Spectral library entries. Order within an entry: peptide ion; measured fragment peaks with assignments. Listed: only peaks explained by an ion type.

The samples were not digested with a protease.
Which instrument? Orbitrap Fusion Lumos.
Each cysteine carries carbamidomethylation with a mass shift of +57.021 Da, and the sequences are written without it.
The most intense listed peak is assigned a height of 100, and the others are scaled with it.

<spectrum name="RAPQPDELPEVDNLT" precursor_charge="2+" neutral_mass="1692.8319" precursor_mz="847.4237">
<Mz>227.1020 228.1440 326.1700 441.1960 453.2560 555.2400 567.2800 616.8170 665.3350 668.3240 770.3560 787.3810 794.3720 879.4700 907.4600 1133.5560 1232.6169 1347.6470 1461.6899 1574.7760</Mz>
<I>8.3 3.8 4.7 10.8 18.2 13.8 4.6 4.5 6.6 10.0 6.1 9.9 12.2 8.6 100.0 36.6 21.2 25.4 42.7 44.7</I>
<label>"PE internal" "b2" "PEV internal" "PEVD internal" "b4" "PEVDN internal" "b10^2" "b11^2" "b6" "PEVDNL internal" "y7-NH3" "y7" "b7" "a8" "b8" "b10" "b11" "b12" "b13" "b14"</label>
</spectrum>
How sure: confident, 99%

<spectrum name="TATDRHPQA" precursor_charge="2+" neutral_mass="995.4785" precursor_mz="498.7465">
<Mz>110.0710 145.0970 173.0910 200.1020 218.1120 298.1390 315.1650 341.6650 489.7400 545.2670 608.3250 654.3310 682.3240 824.3990 895.4350 907.4360</Mz>
<I>16.3 20.1 9.9 10.4 4.7 9.3 37.8 7.6 12.2 26.5 6.9 11.8 100.0 66.9 14.9 29.9</I>
<label>"immonium H" "a2" "b2" "y2-H2O" "y2" "y3-NH3" "y3" "b6^2" "p-H2O^2" "b5" "y5" "a6" "b6" "y7" "y8" "b8"</label>
</spectrum>
How sure: confident, 99%

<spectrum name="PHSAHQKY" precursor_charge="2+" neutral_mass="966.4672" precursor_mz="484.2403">
<Mz>110.0710 136.0760 207.1230 235.1180 296.1340 310.1750 329.6550 384.6980 393.1860 420.2230 421.2050 424.1920 433.1920 465.2550 502.2490 530.2440 575.2920 640.2910 646.3270 658.3010 715.3470 716.3340 733.3610 786.3970 870.4170</Mz>
<I>22.5 12.0 22.2 65.7 11.6 20.8 7.8 4.7 4.9 11.3 6.9 21.4 9.9 4.6 7.6 19.6 10.0 5.4 8.6 12.2 6.5 7.2 63.4 27.1 100.0</I>
<label>"immonium H" "immonium Y" "a2" "b2" "HSA internal" "y2" "b6^2" "b7-H2O^2" "b4" "y3-H2O" "y3-NH3" "SAHQ internal" "HSAH internal" "AHQK internal" "a5" "b5" "y4" "b6-H2O" "y5" "b6" "y6-H2O" "y6-NH3" "y6" "b7" "y7"</label>
</spectrum>
How sure: confident, 99%

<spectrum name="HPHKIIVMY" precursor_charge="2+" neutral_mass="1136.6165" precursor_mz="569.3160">
<Mz>104.0530 110.0710 136.0760 182.0810 185.1640 203.1210 213.1590 231.1160 235.1180 266.1600 313.1210 354.1660 363.2130 363.7220 379.2440 476.2970 482.2610 492.3280 589.3820 595.3430 613.3550 688.4500 708.4290 726.4420 766.4520 797.5150 807.4980 825.5090 903.5110 928.5520 938.5400 956.5490 1000.5630 1137.6219</Mz>
<I>22.3 56.7 14.5 36.6 9.3 21.8 8.2 15.8 100.0 11.8 63.0 33.6 11.1 14.9 9.9 13.2 6.1 17.6 15.4 20.1 25.0 34.3 29.2 29.3 8.7 59.2 63.5 99.4 34.4 30.1 30.5 54.2 71.6 45.7</I>
<label>"immonium M" "immonium H" "immonium Y" "y1" "IV-CO internal" "VM-CO internal" "IV internal" "VM internal" "b2" "HK internal" "y2" "b3-H2O" "PHK internal" "b6^2" "HKI internal" "PHKI internal" "b4-H2O" "HKII internal" "PHKII internal" "b5-H2O" "b5" "PHKIIV internal" "b6-H2O" "b6" "y6" "a7" "b7-H2O" "b7" "y7" "a8" "b8-H2O" "b8" "y8" "p"</label>
</spectrum>
How sure: confident, 99%